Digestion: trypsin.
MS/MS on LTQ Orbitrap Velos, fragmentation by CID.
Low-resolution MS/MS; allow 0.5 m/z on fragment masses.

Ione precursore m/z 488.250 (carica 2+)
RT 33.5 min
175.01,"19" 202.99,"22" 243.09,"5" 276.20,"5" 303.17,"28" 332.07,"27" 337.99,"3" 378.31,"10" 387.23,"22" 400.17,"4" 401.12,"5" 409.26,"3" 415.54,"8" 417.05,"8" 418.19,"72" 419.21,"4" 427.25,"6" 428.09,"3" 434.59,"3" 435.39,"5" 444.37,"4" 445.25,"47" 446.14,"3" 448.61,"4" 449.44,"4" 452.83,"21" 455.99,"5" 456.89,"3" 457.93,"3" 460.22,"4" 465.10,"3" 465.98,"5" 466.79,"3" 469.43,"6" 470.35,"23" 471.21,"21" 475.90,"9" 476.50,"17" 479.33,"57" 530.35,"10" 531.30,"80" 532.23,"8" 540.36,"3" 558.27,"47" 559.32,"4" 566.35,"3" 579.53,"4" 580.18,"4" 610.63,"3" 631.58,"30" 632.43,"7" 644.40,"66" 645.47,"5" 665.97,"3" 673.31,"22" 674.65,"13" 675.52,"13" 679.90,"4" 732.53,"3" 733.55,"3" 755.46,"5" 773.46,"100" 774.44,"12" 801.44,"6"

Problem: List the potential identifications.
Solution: AMELIDQR
Est. probability: 0.99

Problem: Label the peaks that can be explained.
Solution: y1+ or a2+ (175.01), b2+ (202.99), y2+ (303.17), b3+ (332.07), y6-H2O++ (378.31), y6++ (387.23), y3-H2O+ (400.17), y3-NH3+ (401.12), y3+ (418.19), y3+ 13C (419.21), b4-H2O+ (427.25), b4+ (445.25), b4+ 13C (446.14), y7++ (452.83), precursor-H2O++ (479.33), y4+ (531.30), y4+ 13C (532.23), b5-H2O+ (540.36), b5+ (558.27), b5+ 13C (559.32), y5+ (644.40), y5+ 13C (645.47), b6+ (673.31), y6-H2O+ (755.46), y6+ (773.46), y6+ 13C (774.44), b7+ (801.44)

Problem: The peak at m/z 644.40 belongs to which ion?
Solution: The peak at m/z 644.40 is assigned to y5+, which represents the last 5 residues (LIDQR), charge 1+.

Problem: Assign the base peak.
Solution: The signal at m/z 773.46 is annotated y6+: the last 6 residues (ELIDQR), charge 1+.